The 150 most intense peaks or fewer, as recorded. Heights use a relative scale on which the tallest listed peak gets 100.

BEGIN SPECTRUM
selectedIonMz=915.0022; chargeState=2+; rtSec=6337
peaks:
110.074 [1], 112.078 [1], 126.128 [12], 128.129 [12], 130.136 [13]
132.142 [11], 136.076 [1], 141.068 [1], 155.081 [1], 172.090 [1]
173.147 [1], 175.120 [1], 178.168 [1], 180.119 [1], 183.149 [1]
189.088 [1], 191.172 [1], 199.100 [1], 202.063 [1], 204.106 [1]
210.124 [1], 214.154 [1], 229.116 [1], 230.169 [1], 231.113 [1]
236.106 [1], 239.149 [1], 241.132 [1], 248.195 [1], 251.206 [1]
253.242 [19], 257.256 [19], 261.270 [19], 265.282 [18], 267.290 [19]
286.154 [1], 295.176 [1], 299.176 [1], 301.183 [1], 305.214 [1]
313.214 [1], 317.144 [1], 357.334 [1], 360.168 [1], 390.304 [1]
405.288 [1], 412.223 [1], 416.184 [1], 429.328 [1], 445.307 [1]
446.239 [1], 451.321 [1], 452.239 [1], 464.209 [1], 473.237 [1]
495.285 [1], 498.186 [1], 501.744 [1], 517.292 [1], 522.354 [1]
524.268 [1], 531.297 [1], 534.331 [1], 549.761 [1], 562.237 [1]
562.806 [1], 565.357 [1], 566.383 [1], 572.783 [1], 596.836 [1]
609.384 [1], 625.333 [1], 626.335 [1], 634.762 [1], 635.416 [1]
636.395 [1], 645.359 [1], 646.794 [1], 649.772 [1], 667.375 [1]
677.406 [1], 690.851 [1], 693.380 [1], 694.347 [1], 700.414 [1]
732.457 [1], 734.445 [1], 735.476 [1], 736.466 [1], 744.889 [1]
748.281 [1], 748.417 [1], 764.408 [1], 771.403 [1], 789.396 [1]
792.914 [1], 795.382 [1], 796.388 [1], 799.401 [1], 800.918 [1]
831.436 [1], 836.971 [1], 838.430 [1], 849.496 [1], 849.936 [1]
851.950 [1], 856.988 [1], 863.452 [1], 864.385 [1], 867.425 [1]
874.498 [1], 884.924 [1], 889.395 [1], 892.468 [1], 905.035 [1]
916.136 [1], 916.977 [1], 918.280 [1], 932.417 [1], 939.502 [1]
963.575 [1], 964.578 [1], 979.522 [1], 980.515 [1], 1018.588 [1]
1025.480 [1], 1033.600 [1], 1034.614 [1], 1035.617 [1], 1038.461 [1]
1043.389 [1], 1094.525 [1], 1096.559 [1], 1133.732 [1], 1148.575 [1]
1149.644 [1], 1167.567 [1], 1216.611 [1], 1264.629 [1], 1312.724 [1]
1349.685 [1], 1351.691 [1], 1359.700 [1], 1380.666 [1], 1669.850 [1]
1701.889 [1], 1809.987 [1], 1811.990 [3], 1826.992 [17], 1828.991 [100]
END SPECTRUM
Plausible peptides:
1. [TMTpro]-PDYDALDVANK[TMTpro] (prob. 0.80)
Neutral mass: 1827.990 Da
Assigned peaks:
m/z 1828.991: p
m/z 130.136: reporter ion
m/z 126.128: reporter ion
m/z 128.129: reporter ion
m/z 132.142: reporter ion
m/z 517.292: b2
m/z 795.382: b4
m/z 636.395: y3
m/z 735.476: y4
m/z 136.076: immonium Y
m/z 1094.525: b7
m/z 451.321: y1
m/z 1149.644: y8
m/z 979.522: b6
m/z 1034.614: y7
m/z 796.388: b4 13C
m/z 1312.724: y9
m/z 305.214: intact tag
m/z 1264.629: b9
m/z 565.357: y2
m/z 963.575: y6
m/z 964.578: y6 13C
m/z 1035.617: y7 13C

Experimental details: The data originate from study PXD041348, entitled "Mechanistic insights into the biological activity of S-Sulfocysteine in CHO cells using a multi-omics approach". The biological material was derived from Cricetulus griseus. Conditions of this sample: run type: fraction series; strain: CHO-K1 GS; material: cells; extract: tryptic peptides, high pH reversed-phase fraction; fraction: fraction 2. Enzyme: trypsin. The mass spectrometer was timsTOF Pro.